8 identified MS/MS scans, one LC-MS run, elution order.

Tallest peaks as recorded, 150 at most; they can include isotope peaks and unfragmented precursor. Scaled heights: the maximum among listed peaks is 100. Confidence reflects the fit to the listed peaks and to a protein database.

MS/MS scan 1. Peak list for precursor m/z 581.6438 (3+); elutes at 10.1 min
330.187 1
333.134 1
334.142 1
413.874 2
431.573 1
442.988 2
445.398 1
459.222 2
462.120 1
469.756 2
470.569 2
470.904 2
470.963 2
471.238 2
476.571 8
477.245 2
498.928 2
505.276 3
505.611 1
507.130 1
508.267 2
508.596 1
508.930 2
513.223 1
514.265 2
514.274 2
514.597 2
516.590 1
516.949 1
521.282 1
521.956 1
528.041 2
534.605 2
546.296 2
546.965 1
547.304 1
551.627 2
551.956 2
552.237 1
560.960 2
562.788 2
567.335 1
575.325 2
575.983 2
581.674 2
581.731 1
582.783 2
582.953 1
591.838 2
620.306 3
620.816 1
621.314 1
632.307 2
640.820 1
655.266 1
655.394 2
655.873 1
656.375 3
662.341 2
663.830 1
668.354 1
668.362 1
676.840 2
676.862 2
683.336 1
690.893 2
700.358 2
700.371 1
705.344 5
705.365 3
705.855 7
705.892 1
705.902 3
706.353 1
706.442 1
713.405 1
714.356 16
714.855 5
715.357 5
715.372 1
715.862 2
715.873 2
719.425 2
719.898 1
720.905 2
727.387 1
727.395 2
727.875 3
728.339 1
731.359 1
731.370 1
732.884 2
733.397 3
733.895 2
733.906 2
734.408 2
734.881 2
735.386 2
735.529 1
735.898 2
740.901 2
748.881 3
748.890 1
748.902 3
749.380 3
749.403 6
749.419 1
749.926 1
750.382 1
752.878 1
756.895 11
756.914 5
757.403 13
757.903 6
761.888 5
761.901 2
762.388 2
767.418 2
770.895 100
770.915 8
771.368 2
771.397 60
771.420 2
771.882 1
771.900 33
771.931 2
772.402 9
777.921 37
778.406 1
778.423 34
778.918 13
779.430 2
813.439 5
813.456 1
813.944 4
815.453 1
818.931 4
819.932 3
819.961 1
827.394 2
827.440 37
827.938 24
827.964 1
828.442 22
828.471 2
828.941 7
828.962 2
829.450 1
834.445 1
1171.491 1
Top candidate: STGSTSTHRRPSATLIA
Assignment confidence: good
Other possibilities: none found
Matched peaks: [(705.89, "y13²⁺"), (749.40, "y14²⁺"), (777.92, "y15²⁺"), (663.83, "b13²⁺"), (714.36, "b14²⁺"), (770.90, "b15²⁺"), (827.44, "b16²⁺"), (740.90, "y14-NH3²⁺"), (705.34, "b14-H2O²⁺"), (761.89, "b15-H2O²⁺"), (818.93, "b16-NH3²⁺"), (714.86, "b14²⁺ isotope"), (715.36, "b14²⁺ 2nd isotope"), (715.86, "b14²⁺ 3rd isotope"), (762.39, "b15-H2O²⁺ isotope"), (771.40, "b15²⁺ isotope"), (771.90, "b15²⁺ 2nd isotope"), (772.40, "b15²⁺ 3rd isotope"), (778.42, "y15²⁺ isotope"), (778.92, "y15²⁺ 2nd isotope"), (827.94, "b16²⁺ isotope"), (828.44, "b16²⁺ 2nd isotope"), (828.94, "b16²⁺ 3rd isotope")]

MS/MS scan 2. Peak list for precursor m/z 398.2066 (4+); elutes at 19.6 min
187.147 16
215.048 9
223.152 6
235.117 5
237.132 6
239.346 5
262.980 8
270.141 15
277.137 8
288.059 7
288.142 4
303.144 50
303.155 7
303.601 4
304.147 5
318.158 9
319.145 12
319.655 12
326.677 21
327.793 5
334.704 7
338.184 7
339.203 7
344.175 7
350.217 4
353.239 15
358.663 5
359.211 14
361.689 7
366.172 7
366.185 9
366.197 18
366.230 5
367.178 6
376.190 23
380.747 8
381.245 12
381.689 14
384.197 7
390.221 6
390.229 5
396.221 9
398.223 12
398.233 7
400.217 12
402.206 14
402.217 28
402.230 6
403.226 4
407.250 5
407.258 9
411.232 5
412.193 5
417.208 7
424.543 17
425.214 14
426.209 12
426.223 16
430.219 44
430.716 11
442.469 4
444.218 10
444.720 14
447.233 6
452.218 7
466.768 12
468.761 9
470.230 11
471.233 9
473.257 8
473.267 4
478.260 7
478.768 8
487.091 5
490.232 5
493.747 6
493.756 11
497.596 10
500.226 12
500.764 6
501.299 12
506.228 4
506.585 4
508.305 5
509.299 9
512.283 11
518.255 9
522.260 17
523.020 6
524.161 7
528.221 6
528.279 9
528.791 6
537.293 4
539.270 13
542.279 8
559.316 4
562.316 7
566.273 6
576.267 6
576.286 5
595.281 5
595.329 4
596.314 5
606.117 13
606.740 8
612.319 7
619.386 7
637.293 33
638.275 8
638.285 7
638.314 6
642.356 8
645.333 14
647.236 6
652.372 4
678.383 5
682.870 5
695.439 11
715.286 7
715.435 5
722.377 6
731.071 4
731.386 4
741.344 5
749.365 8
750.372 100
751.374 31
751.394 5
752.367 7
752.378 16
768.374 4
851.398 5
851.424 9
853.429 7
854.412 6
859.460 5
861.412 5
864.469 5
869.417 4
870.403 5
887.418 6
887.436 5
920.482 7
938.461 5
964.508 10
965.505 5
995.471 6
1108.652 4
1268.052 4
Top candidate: STLHRPMDLHVFH
Assignment confidence: firm
Other possibilities: none found
Matched peaks: [(303.14, "y2"), (402.22, "y3"), (539.27, "y4"), (270.14, "y4²⁺"), (326.68, "y5²⁺"), (384.20, "y6²⁺"), (995.47, "y8"), (576.29, "y9²⁺"), (430.22, "y10³⁺"), (595.33, "b5"), (938.46, "b8"), (749.37, "y6-H2O"), (338.18, "b6-NH3²⁺"), (304.15, "y2 isotope")]

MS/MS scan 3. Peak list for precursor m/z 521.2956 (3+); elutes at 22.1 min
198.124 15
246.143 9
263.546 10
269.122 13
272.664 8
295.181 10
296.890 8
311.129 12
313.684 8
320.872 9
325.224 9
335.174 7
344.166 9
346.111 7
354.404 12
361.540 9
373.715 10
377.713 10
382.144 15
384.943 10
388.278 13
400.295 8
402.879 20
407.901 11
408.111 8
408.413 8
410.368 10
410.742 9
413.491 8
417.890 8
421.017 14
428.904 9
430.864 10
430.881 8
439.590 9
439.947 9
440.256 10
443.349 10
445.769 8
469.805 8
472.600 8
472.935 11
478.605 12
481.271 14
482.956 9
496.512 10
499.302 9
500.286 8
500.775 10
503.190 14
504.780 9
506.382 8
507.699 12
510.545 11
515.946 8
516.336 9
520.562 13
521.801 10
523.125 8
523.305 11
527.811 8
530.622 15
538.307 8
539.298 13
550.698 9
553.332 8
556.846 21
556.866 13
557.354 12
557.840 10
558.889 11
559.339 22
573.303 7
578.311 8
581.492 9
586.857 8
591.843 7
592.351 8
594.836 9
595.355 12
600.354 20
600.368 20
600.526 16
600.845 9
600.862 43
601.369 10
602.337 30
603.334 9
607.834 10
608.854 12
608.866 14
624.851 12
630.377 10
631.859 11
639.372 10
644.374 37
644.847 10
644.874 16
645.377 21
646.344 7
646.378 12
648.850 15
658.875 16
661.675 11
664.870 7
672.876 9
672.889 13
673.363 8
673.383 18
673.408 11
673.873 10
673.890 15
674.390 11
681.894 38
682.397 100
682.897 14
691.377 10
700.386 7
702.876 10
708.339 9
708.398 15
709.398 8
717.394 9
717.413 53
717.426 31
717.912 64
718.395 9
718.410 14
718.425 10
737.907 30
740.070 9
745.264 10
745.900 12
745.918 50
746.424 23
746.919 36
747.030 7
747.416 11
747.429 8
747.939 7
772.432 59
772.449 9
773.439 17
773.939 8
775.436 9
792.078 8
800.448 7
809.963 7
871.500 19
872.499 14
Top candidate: AGAYSKLVQERLVQ
Assignment confidence: firm
Other possibilities: none found
Matched peaks: [(246.14, "y2"), (644.37, "y5"), (772.43, "y6"), (871.50, "y7"), (556.85, "y9²⁺"), (600.35, "y10²⁺"), (681.89, "y11²⁺"), (717.41, "y12²⁺"), (478.61, "y12³⁺"), (745.92, "y13²⁺"), (691.38, "b7"), (602.34, "b11²⁺"), (658.88, "b12²⁺"), (708.40, "b13²⁺"), (313.68, "y5-H2O²⁺"), (377.71, "y6-H2O²⁺"), (591.84, "y10-NH3²⁺"), (672.89, "y11-H2O²⁺"), (673.38, "y11-NH3²⁺"), (673.36, "b7-H2O"), (645.38, "y5 isotope"), (646.38, "y5 2nd isotope"), (673.89, "y11-NH3²⁺ isotope"), (674.39, "y11-NH3²⁺ 2nd isotope"), (717.91, "y12²⁺ isotope"), (718.41, "y12²⁺ 2nd isotope"), (746.42, "y13²⁺ isotope"), (746.92, "y13²⁺ 2nd isotope"), (747.42, "y13²⁺ 3rd isotope"), (773.44, "y6 isotope"), (872.50, "y7 isotope")]

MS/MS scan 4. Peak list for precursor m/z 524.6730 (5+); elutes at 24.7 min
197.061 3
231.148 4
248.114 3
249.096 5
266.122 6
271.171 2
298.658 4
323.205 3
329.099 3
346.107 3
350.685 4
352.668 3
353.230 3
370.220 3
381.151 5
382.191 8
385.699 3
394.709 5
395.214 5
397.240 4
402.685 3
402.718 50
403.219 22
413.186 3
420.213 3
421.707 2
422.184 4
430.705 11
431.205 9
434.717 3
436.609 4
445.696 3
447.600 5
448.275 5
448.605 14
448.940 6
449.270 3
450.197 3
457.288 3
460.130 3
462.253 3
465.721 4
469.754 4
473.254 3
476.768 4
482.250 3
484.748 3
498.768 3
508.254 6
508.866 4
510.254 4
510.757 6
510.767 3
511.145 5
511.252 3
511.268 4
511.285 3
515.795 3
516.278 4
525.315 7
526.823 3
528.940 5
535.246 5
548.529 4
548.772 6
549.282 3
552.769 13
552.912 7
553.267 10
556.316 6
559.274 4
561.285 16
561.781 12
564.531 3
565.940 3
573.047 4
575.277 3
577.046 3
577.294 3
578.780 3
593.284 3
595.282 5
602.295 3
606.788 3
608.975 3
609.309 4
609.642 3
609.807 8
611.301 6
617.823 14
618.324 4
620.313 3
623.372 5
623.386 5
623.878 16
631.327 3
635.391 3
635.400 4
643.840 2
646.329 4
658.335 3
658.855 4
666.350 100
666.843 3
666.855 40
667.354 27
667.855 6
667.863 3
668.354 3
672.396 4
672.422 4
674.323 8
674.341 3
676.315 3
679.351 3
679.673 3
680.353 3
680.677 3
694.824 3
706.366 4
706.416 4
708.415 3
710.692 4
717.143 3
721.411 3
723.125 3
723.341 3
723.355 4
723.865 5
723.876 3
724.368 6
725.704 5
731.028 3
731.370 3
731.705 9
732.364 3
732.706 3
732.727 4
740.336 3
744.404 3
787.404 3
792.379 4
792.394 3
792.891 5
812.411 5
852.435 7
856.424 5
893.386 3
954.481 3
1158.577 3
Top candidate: ALMLHQTIQHDPLTTDLRSSADR
Assignment confidence: good
Other possibilities: none found
Matched peaks: [(535.25, "y5"), (402.72, "y7²⁺"), (510.76, "y9²⁺"), (561.29, "y10²⁺"), (617.82, "y11²⁺"), (666.35, "y12²⁺"), (723.87, "y13²⁺"), (792.39, "y14²⁺"), (856.42, "y15²⁺"), (608.98, "y16³⁺"), (731.03, "y19³⁺"), (812.41, "y21³⁺"), (674.32, "y6-NH3"), (787.40, "y7-NH3"), (552.77, "y10-NH3²⁺"), (609.31, "y11-NH3²⁺"), (954.48, "y17-H2O²⁺"), (381.15, "QHD internal"), (382.19, "MLH internal"), (403.22, "y7²⁺ isotope"), (553.27, "y10-NH3²⁺ isotope"), (618.32, "y11²⁺ isotope"), (666.86, "y12²⁺ isotope"), (667.35, "y12²⁺ 2nd isotope"), (667.86, "y12²⁺ 3rd isotope"), (724.37, "y13²⁺ isotope"), (792.89, "y14²⁺ isotope")]

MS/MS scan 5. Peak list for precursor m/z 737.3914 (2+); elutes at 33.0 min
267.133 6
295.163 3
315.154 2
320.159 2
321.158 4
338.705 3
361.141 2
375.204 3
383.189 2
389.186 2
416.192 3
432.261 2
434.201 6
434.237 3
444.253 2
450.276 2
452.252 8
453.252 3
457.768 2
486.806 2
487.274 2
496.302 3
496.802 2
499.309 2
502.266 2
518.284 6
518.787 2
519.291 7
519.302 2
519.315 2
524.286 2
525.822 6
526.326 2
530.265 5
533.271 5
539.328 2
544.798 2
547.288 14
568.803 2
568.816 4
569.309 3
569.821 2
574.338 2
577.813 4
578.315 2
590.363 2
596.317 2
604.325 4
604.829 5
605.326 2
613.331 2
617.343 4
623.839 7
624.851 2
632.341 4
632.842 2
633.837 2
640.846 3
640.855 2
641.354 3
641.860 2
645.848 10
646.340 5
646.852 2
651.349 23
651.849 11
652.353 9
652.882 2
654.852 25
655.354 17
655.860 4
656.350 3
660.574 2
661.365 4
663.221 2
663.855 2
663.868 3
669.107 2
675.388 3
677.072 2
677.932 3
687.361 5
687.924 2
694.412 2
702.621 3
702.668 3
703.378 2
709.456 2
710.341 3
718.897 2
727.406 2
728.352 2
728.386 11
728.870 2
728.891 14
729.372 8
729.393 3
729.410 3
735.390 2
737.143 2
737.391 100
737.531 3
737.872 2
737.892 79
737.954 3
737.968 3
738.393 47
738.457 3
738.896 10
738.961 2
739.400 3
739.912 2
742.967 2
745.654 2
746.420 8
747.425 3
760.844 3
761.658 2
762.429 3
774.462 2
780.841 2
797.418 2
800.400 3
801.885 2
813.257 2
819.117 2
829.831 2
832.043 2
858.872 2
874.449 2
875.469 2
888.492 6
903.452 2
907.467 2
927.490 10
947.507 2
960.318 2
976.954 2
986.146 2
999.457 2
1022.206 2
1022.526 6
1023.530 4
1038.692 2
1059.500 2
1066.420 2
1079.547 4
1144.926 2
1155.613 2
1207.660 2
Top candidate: TAFNLKAFEGKTF
Assignment confidence: firm
Other possibilities: none found
Matched peaks: [(267.13, "y2"), (452.25, "y4"), (728.35, "y6"), (927.49, "y8"), (577.81, "y10²⁺"), (651.35, "y11²⁺"), (320.16, "b3"), (434.20, "b4"), (547.29, "b5"), (675.39, "b6"), (746.42, "b7"), (1022.53, "b9"), (1079.55, "b10"), (1207.66, "b11"), (604.33, "b11²⁺"), (654.85, "b12²⁺"), (434.24, "y4-H2O"), (710.34, "y6-H2O"), (568.80, "y10-H2O²⁺"), (569.31, "y10-NH3²⁺"), (416.19, "b4-H2O"), (530.27, "b5-NH3"), (875.47, "b8-H2O"), (645.85, "b12-H2O²⁺"), (646.34, "b12-NH3²⁺"), (519.29, "a5"), (728.39, "p-H2O²⁺"), (728.87, "p-NH3²⁺"), (737.39, "p²⁺"), (375.20, "FNL internal"), (453.25, "y4 isotope"), (578.32, "y10²⁺ isotope"), (604.83, "b11²⁺ isotope"), (605.33, "b11²⁺ 2nd isotope"), (651.85, "y11²⁺ isotope"), (652.35, "y11²⁺ 2nd isotope"), (655.35, "b12²⁺ isotope"), (655.86, "b12²⁺ 2nd isotope"), (728.89, "p-H2O²⁺ isotope"), (729.39, "p-H2O²⁺ 2nd isotope"), (737.89, "p²⁺ isotope"), (738.39, "p²⁺ 2nd isotope"), (738.90, "p²⁺ 3rd isotope"), (747.43, "b7 isotope"), (1023.53, "b9 isotope")]

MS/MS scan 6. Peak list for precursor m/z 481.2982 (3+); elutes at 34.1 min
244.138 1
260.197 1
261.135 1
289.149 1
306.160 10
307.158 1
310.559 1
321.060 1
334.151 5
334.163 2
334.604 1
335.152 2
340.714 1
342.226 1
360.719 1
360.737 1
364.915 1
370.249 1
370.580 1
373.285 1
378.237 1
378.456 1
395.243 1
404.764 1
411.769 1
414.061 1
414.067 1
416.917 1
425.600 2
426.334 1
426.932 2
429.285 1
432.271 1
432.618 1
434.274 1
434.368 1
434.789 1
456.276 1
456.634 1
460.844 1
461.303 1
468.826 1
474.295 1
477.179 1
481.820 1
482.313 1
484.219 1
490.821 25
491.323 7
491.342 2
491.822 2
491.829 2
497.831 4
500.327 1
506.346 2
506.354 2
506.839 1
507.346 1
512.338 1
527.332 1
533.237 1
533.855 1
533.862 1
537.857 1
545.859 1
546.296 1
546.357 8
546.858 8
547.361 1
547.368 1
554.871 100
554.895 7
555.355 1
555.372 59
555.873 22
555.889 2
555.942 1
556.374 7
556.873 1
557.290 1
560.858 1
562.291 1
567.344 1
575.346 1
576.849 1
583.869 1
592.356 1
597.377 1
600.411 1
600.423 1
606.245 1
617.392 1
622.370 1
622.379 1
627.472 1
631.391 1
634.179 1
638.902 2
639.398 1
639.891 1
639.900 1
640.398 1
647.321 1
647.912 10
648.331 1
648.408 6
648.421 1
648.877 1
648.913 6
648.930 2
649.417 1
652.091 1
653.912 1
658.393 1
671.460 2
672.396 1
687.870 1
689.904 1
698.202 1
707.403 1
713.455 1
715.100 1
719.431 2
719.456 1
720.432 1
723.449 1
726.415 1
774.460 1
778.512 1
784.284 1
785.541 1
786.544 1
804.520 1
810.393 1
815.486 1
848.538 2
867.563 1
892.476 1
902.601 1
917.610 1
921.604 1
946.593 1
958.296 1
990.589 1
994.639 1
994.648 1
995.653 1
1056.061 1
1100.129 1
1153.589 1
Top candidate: FWPARLAARLLK
Assignment confidence: good
Other possibilities: none found
Matched peaks: [(260.20, "y2"), (373.29, "y3"), (600.42, "y5"), (671.46, "y6"), (506.35, "y9²⁺"), (554.87, "y10²⁺"), (370.25, "y10³⁺"), (647.91, "y11²⁺"), (994.65, "y9-NH3"), (497.83, "y9-NH3²⁺"), (546.36, "y10-NH3²⁺"), (306.16, "a2"), (546.86, "y10-NH3²⁺ isotope"), (547.36, "y10-NH3²⁺ 2nd isotope"), (555.37, "y10²⁺ isotope"), (555.87, "y10²⁺ 2nd isotope"), (556.37, "y10²⁺ 3rd isotope"), (648.41, "y11²⁺ isotope"), (648.91, "y11²⁺ 2nd isotope"), (649.42, "y11²⁺ 3rd isotope"), (995.65, "y9-NH3 isotope")]

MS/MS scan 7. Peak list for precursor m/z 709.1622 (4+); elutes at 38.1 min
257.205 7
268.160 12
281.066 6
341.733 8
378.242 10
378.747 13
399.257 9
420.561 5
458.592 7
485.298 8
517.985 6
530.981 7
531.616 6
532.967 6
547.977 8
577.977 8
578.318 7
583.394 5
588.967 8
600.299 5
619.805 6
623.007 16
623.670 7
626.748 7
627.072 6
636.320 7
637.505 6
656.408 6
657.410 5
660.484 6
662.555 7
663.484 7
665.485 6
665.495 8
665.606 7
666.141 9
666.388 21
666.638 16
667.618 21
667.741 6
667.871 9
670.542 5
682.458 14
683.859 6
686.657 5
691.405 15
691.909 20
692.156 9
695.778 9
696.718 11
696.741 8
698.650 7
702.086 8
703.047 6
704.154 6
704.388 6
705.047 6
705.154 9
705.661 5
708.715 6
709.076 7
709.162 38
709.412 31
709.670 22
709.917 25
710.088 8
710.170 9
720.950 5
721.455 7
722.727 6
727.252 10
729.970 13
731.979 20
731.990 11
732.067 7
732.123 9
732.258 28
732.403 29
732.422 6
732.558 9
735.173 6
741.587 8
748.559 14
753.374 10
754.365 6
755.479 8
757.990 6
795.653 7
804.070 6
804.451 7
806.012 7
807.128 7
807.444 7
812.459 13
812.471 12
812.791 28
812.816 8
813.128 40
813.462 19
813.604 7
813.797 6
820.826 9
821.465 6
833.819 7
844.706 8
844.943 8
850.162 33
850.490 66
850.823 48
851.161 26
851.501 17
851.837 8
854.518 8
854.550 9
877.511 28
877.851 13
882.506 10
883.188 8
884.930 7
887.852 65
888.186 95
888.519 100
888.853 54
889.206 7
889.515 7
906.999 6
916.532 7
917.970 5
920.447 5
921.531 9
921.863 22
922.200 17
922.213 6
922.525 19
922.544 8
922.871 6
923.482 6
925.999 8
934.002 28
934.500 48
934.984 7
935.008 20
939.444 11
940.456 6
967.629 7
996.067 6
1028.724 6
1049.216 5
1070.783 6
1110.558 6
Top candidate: ATLLSLRVLPEFKKKAVWTRAYGW
Assignment confidence: good
Other possibilities: none found
Matched peaks: [(753.37, "y6"), (939.44, "y7"), (934.00, "y15²⁺"), (623.01, "y15³⁺"), (812.46, "y20³⁺"), (850.16, "y21³⁺"), (887.85, "y22³⁺"), (666.14, "y22⁴⁺"), (921.53, "y23³⁺"), (691.41, "y23⁴⁺"), (399.26, "b4"), (755.48, "b7"), (378.24, "b7²⁺"), (854.55, "b8"), (967.63, "b9"), (854.52, "b15-NH3²⁺"), (709.16, "p⁴⁺"), (666.39, "y22⁴⁺ isotope"), (666.64, "y22⁴⁺ 2nd isotope"), (709.41, "p⁴⁺ isotope"), (812.79, "y20³⁺ isotope"), (813.13, "y20³⁺ 2nd isotope"), (813.46, "y20³⁺ 3rd isotope"), (850.49, "y21³⁺ isotope"), (850.82, "y21³⁺ 2nd isotope"), (851.16, "y21³⁺ 3rd isotope"), (888.19, "y22³⁺ isotope"), (888.52, "y22³⁺ 2nd isotope"), (888.85, "y22³⁺ 3rd isotope"), (921.86, "y23³⁺ isotope"), (922.20, "y23³⁺ 2nd isotope"), (934.50, "y15²⁺ isotope"), (935.01, "y15²⁺ 2nd isotope")]

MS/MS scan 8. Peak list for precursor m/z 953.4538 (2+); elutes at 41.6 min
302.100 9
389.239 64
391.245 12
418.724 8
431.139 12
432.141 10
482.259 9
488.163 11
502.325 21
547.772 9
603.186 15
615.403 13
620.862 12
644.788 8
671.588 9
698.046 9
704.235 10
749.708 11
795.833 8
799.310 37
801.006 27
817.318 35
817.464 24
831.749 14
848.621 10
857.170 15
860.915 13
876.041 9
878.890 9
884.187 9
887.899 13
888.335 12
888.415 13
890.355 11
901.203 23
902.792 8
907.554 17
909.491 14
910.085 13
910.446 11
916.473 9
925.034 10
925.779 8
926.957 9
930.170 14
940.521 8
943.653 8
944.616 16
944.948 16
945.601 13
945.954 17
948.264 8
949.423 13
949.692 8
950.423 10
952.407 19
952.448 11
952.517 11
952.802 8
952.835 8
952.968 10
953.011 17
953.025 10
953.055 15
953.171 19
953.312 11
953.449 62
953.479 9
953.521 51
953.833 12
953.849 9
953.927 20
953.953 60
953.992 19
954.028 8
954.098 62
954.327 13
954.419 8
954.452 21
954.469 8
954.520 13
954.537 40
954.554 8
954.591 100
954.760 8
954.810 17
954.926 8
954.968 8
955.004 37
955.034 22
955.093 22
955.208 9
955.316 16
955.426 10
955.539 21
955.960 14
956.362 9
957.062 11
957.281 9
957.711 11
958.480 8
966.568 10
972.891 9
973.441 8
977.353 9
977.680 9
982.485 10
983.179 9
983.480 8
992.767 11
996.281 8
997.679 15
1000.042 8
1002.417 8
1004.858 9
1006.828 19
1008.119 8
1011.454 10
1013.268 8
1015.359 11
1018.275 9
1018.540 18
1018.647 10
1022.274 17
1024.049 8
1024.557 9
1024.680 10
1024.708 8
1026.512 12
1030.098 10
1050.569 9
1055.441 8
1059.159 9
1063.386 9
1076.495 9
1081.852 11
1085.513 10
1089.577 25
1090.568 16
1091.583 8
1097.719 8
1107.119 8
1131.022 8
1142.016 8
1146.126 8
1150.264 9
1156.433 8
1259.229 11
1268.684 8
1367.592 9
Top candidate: DADEGDTLANSSDLLKEL
Assignment confidence: firm
Other possibilities: none found
Matched peaks: [(389.24, "y3"), (502.33, "y4"), (615.40, "y5"), (817.46, "y7"), (1018.54, "y9"), (1089.58, "y10"), (302.10, "b3"), (431.14, "b4"), (488.16, "b5"), (603.19, "b6"), (704.24, "b7"), (817.32, "b8"), (887.90, "b17²⁺"), (799.31, "b8-H2O"), (878.89, "b17-H2O²⁺"), (953.45, "p²⁺")]

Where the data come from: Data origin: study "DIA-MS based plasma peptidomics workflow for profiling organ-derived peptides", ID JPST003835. Sample source (organism): Mus musculus. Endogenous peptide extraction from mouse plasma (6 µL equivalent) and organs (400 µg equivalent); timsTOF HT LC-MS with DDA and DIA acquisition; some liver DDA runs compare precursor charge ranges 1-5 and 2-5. The sample: material: cerebellum; extract: endogenous peptide extract. These are peptides measured without any protease digest. MS/MS acquired on timsTOF HT.